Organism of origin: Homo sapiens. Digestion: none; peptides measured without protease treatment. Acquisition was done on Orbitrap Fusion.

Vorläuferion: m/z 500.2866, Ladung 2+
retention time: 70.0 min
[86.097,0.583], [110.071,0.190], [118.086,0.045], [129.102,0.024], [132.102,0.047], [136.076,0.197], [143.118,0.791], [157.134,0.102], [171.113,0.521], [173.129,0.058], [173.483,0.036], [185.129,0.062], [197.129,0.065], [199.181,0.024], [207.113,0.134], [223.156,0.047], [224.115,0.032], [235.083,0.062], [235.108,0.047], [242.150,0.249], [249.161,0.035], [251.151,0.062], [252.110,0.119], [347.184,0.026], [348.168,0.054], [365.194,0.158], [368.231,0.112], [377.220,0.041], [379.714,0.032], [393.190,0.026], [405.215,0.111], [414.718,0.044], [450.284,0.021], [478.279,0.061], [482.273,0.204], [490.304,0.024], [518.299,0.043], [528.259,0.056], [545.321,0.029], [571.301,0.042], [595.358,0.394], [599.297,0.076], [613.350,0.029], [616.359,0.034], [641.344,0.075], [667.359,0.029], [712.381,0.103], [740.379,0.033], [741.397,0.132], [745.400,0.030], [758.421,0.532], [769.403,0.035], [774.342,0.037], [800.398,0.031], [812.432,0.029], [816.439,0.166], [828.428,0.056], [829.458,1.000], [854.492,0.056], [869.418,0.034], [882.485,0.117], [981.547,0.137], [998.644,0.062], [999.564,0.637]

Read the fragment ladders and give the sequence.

The neutral mass of the precursor (m/z 500.2866, 2+) is 998.559 Da.

Series: y; read from: C-terminus; start: water plus a proton (19.018):
y1 118.086: +99.068 = V
y3 368.231: +250.145 = maybe H + L/I; order not shown
y4 482.273: +114.042 = N
y5 595.358: +113.085 = L/I
y6 758.421: +163.063 = Y
y7 829.458: +71.037 = A
Gap between the last y ion and the whole peptide (MH+): 170.11 = maybe A + V, or G + L/I; order not shown

b ions: N-terminus first, starting mass one proton (1.007):
b2 171.113: +170.106 = maybe A + V, or G + L/I; order not shown
b3 242.150: +71.037 = A
b4 405.215: +163.065 = Y
b5 518.299: +113.084 = L/I
b7 769.403: +251.104 = maybe H + N; order not shown
b8 882.485: +113.082 = L/I
Step from the last b ion to MH+ less water: 99.07 = V

The complement of y 368.231 lies 137.06 from b 769.403: H

Together the steps give [gap 170.106]AYLNHLV, with each open stretch written as its mass. L = Leu or Ile.

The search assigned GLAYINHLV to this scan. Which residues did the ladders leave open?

- GL: calculated 170.106, observed 170.106
The peptide's calculated mass is 998.555 Da.

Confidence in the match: almost certain, 99%
Annotation: 86.10 [imm L/I]; 110.07 [imm H]; 118.09 [y1]; 136.08 [imm Y]; 143.12 [a2]; 171.11 [b2]; 207.11 [internal-AY-CO]; 223.16 [internal-HL-CO]; 224.12 [internal-NH-CO]; 235.11 [internal-AY]; 242.15 [b3]; 251.15 [internal-HL]; 252.11 [internal-NH]; 365.19 [internal-INH]; 368.23 [y3]; 377.22 [a4]; 379.71 [y6²⁺]; 405.22 [b4]; 478.28 [internal-INHL]; 482.27 [y4]; 490.30 [a5]; 518.30 [b5]; 528.26 [internal-YINH]; 595.36 [y5]; 741.40 [y6-NH3]; 758.42 [y6]; 769.40 [b7]; 812.43 [y7-NH3]; 829.46 [y7]; 854.49 [a8]; 882.49 [b8]; 999.56 [precursor]
Likely interfering peptide: AIAEAWARL/2 at m/z 500.78, with 132.10 [y1]; 185.13 [b2]; 545.32 [y4]; 616.36 [y5]; 745.40 [y6]; 816.44 [y7]